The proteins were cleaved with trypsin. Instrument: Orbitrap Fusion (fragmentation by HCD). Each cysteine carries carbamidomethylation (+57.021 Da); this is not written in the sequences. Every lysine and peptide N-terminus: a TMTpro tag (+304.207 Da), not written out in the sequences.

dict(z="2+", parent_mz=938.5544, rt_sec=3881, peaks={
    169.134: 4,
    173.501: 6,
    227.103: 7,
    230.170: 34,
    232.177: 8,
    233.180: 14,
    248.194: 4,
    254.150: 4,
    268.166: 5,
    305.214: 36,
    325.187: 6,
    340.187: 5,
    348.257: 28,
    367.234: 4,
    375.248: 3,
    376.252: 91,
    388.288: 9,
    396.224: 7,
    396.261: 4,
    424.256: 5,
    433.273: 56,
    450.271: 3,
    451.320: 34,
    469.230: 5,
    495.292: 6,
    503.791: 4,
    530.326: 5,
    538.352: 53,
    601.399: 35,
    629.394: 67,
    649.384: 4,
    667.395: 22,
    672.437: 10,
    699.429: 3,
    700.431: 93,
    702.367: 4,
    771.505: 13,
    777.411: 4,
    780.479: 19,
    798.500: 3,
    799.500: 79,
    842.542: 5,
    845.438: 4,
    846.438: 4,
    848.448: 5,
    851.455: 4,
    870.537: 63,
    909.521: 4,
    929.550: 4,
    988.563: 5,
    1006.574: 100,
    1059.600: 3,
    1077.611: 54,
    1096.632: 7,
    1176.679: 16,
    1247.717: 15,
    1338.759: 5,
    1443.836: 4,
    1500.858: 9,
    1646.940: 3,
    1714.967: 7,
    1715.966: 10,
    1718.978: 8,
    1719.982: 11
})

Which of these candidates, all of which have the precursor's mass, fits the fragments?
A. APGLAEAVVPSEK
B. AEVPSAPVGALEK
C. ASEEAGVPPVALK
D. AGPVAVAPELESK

D; AGPVAVAPELESK. b and y ions that find a matching peak: 5 for A, 3 for B, 3 for C and 21 for D.

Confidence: 99%
Fragment annotation: 451.320 y1 | 538.352 y2 | 667.395 y3 | 780.479 y4 | 909.521 y5 | 1006.574 y6 | 503.791 y6 2+ | 1077.611 y7 | 1176.679 y8 | 1247.717 y9 | 1443.836 y11 | 1500.858 y12 | 376.252 b1 | 433.273 b2 | 530.326 b3 | 629.394 b4 | 700.431 b5 | 799.500 b6 | 870.537 b7 | 1096.632 b9 | 1338.759 b11 | 649.384 y3-H2O | 988.563 y6-H2O | 1059.600 y7-H2O | 348.257 a1 | 601.399 a4 | 672.437 a5 | 771.505 a6 | 842.542 a7 | 929.550 prec-H2O 2+ | 227.103 PE internal | 254.150 GPV internal | 268.166 PVA internal | 325.187 GPVA internal | 340.187 PEL internal | 367.234 PVAV internal | 469.230 PELE internal | 305.214 cleaved tag